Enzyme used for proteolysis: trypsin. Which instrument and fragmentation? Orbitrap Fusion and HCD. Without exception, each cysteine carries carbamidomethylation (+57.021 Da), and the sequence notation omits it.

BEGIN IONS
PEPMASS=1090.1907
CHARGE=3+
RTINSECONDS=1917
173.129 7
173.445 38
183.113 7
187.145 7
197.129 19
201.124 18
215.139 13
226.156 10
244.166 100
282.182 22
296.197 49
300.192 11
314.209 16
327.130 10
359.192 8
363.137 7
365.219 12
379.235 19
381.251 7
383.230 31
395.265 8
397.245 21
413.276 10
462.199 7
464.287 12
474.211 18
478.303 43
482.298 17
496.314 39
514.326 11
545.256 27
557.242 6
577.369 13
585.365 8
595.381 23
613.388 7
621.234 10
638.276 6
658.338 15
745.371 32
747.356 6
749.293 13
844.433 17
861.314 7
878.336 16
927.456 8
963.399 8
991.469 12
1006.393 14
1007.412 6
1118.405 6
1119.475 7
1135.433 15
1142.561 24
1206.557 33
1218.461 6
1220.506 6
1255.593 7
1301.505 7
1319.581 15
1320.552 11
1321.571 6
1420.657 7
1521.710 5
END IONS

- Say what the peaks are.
  173.129 (int TV-CO), 183.113 (int TV-H2O), 187.145 (a2), 197.129 (b2-H2O), 201.124 (int TV), 215.139 (b2), 226.156 (y2-H2O), 244.166 (y2), 282.182 (int TVV-H2O), 296.197 (b3-H2O), 300.192 (int TVV), 314.209 (b3), 327.130 (int PDN), 359.192 (y3), 395.265 (b4-H2O), 397.245 (int VTVP), 413.276 (b4), 462.199 (int SQM[+15.9949]V), 474.211 (y4), 496.314 (b5-H2O), 514.326 (b5), 545.256 (y5), 595.381 (b6-H2O), 613.388 (b6), 621.234 (int PDNFM[+15.9949]), 658.338 (y6), 745.371 (y7), 749.293 (int PDNFM[+15.9949]Q), 844.433 (y8), 991.469 (y9), 1142.561 (y11-CH4SO), 1206.557 (y11), 1319.581 (y23-H2O^2)

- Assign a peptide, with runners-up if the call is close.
  ITVVTVPDNFM[+15.9949]QEQETTISQM[+15.9949]VSLADDPK
Confidence in the match: 99%
Other possibilities: nothing close

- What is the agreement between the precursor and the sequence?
  The mass error is -0.7 ppm, as the calculated m/z is 1090.1915.

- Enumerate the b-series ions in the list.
  b2, b3, b4, b5 and b6.

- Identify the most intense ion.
  m/z 244.166, ion y2, the last 2 residues (PK), charge 1+.